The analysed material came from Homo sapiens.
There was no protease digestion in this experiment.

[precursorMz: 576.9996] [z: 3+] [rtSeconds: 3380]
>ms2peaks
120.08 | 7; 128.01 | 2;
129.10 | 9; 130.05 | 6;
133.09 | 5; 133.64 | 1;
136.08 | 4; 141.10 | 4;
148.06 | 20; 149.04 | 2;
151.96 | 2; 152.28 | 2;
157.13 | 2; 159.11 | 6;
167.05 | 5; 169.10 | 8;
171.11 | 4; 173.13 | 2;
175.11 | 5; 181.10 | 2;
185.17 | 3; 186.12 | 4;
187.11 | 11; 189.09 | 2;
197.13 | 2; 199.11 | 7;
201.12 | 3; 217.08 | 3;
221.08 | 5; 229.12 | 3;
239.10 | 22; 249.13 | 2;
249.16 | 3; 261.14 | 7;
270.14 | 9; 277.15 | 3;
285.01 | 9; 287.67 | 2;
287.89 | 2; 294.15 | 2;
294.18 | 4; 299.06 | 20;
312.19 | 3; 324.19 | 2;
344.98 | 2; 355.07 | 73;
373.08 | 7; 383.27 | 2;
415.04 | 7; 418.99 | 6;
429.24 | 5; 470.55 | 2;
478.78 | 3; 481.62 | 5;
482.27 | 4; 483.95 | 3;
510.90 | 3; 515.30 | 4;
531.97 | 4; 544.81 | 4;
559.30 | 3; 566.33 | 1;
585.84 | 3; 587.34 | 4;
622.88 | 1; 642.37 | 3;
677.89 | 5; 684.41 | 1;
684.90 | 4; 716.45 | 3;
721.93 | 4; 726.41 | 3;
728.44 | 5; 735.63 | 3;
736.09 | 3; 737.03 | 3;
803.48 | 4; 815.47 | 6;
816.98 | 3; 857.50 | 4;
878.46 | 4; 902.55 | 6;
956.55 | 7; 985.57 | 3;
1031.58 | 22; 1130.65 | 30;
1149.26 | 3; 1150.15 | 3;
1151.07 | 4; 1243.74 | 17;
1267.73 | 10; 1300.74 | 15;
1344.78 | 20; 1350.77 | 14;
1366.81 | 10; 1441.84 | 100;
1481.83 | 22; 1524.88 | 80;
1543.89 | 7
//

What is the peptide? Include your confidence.
1) VSTPTLVEVSRSLGKVG: 99%

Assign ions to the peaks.
| m/z | ion |
|---|---|
| 159.11 | a2+ |
| 169.10 | b2-H2O+ |
| 171.11 | internal LG |
| 173.13 | internal SL-CO |
| 175.11 | y2+ |
| 181.10 | internal TP-H2O |
| 186.12 | internal GK |
| 187.11 | b2+ |
| 189.09 | internal ST |
| 199.11 | internal TP |
| 201.12 | internal SL |
| 229.12 | internal VE |
| 270.14 | b3-H2O+ |
| 716.45 | y7+ |
| 803.48 | y8+ |
| 815.47 | y16++ |
| 902.55 | y9+ |
| 1031.58 | y10+ |
| 1130.65 | y11+ |
| 1243.74 | y12+ |
| 1344.78 | y13+ |
| 1441.84 | y14+ |
| 1524.88 | y15-H2O+ |

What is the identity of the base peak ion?
m/z 1441.84 is labelled y14+, which refers to the last 14 residues (PTLVEVSRSLGKVG), charge 1+.